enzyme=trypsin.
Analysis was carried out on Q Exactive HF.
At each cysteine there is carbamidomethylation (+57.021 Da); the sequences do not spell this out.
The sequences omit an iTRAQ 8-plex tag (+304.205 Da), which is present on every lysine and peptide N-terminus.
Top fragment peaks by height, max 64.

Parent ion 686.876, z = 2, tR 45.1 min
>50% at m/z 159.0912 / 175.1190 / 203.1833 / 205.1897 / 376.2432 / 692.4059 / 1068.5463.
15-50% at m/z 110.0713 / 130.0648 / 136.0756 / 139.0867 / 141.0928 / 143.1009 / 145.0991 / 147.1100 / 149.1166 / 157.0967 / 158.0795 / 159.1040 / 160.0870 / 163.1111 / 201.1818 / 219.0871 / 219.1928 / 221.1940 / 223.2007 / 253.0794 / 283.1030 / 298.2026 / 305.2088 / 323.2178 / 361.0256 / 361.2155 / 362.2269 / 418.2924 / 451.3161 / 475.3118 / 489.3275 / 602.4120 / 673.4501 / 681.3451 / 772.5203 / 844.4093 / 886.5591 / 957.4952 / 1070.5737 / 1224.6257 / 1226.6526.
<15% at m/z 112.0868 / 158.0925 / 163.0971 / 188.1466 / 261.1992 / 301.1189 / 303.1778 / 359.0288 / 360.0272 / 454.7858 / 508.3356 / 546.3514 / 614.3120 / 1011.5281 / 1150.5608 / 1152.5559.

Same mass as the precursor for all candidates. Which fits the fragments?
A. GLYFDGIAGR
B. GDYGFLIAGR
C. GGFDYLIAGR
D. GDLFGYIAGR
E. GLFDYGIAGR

Pick C, GGFDYLIAGR.

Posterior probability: 99%
Peak annotations:
ion	m/z
R-NH3 immonium	112.0868
Y immonium	136.0756
y1-NH3+	158.0925
y1+	175.1190
y3+	303.1778
intact tag	305.2088
b1+	362.2269
b4+	681.3451
y6+	692.4059
b5+	844.4093
b6+	957.4952
y9+	1011.5281
b7+	1070.5737